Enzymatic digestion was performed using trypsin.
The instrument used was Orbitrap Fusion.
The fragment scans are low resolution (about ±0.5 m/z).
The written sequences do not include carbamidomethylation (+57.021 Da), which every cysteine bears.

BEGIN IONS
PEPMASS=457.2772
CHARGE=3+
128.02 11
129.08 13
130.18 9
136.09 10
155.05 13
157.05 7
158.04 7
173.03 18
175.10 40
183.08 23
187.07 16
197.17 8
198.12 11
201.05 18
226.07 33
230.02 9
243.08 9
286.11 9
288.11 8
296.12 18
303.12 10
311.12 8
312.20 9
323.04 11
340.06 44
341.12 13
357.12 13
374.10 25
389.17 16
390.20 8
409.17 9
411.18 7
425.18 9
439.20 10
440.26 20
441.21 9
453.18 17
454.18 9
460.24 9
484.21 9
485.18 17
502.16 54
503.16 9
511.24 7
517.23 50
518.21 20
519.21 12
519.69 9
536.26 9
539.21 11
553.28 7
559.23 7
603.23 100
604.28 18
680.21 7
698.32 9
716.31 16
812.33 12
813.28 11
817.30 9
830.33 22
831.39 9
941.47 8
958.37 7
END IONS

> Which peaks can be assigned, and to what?
175.10 = y1 +R, 288.11 = y2 +I, 389.17 = y3 +T, 460.24 = y4 +A, 517.23 = y5 +G, 817.30 = y9, 409.17 = y9(2+), 440.26 = b4, 553.28 = b5 +L, 157.05 = y1-H2O, 158.04 = y1-NH3, 518.21 = y5 M+1

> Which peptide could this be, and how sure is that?
KVLVLGGGEGATIR
Match confidence: 0.99
Alternative assignments: none close

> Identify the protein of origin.
Polyamine aminopropyltransferase (speE, Q117N7), residues 85 to 98.